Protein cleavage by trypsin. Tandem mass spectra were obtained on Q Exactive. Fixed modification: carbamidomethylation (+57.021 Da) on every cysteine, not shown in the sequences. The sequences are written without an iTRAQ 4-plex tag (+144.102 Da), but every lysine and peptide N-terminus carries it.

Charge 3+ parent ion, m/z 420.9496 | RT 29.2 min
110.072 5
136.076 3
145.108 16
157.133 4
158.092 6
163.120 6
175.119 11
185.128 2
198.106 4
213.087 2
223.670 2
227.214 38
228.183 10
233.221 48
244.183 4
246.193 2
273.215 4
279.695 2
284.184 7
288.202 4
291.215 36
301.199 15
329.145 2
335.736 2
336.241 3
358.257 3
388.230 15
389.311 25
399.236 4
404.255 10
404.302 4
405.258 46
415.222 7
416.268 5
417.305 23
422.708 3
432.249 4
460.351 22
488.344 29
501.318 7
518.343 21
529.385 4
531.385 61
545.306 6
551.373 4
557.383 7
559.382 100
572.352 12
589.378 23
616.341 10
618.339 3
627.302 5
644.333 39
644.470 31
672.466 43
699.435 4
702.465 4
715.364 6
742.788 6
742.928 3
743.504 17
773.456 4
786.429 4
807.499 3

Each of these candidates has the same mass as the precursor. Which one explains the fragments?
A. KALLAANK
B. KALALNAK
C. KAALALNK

C
Count of matched b and y ions: 4 for A, 5 for B and 10 for C.

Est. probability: 99%
Interpreted peaks:
145.108 whole tag
157.133 AL-CO internal
185.128 AL internal
291.215 y1
388.230 y2-NH3
389.311 a1
405.258 y2
417.305 b1
460.351 a2
488.344 b2
501.318 y3-NH3
518.343 y3
531.385 a3
559.382 b3
572.352 y4-NH3
589.378 y4
644.470 a4
672.466 b4
702.465 y5
743.504 b5
Probably co-isolated: RMPDAEQIR (3+), giving y1 175.119, y2 288.202, b2 432.249, y4 545.306, y5 616.341, b4 644.333, b5 715.364